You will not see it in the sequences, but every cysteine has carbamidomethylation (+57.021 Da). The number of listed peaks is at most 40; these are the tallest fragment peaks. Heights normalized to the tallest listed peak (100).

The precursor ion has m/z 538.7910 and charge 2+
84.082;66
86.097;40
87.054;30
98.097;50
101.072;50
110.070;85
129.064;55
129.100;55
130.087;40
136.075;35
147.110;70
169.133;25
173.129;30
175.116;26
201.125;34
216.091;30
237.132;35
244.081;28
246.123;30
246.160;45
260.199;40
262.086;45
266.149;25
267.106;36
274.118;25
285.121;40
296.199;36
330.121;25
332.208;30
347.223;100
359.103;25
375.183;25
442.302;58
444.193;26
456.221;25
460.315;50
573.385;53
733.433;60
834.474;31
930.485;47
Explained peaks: y(2) +LK = 260.199, y(3) +S = 347.223, y(4) +I = 460.315, y(6) +CI = 733.433, y(7) +T = 834.474, b(2) +GA = 129.064, b(9) = 930.485, y(1)-17 = 130.087, y(4)-18 = 442.302, a(2) = 101.072, imm. K-17 = 84.082, imm. L/I = 86.097
Candidates:
* GANTCIISLK	0.99
Monoisotopic mass: 1075.5696 Da | Mass error: -2.0 ppm | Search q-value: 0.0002 | Source protein: Glutamine--fructose-6-phosphate aminotransferase [isomerizing] (glmS, P0CI73) | Protein positions: 536-545 | Protein's organism: Bacillus subtilis | Stretches of unproven order: G1-A2, C5-I6

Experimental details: Sample organism: Bacillus subtilis. Experimental condition: extract: phosphopeptide enrichment. Digestion protease: trypsin. These spectra were measured on TripleTOF 5600.